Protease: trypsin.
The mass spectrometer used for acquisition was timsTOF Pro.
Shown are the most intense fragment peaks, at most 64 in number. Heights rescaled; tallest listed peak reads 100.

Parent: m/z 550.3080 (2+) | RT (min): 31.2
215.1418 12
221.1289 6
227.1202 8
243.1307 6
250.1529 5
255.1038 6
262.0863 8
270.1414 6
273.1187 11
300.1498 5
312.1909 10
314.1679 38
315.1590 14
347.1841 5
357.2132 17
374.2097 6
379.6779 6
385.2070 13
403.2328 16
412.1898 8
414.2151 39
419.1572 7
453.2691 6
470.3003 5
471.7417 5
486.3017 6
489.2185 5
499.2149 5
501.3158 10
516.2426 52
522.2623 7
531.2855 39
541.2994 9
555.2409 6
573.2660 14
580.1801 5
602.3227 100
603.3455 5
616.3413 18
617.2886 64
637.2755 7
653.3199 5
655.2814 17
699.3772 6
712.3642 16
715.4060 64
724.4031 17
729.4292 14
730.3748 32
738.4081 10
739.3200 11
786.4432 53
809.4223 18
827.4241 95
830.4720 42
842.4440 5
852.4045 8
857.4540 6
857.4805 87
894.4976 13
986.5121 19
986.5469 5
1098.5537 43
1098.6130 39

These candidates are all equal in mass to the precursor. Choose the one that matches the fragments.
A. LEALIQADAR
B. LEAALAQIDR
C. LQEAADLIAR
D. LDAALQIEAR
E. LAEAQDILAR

Answer: B (LEAALAQIDR). Count of matched b and y ions: 5 for A, 10 for B, 2 for C, 4 for D and 5 for E.

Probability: 99%
Fragment ions: {"y3": 403.2328, "y4": 531.2855, "y5": 602.3227, "y6": 715.4060, "y7": 786.4432, "y8": 857.4805, "y9": 986.5121, "b2": 243.1307, "b3": 314.1679, "b4": 385.2070, "y2-NH3": 273.1187, "a4": 357.2132, "precursor-H2O²⁺": 541.2994}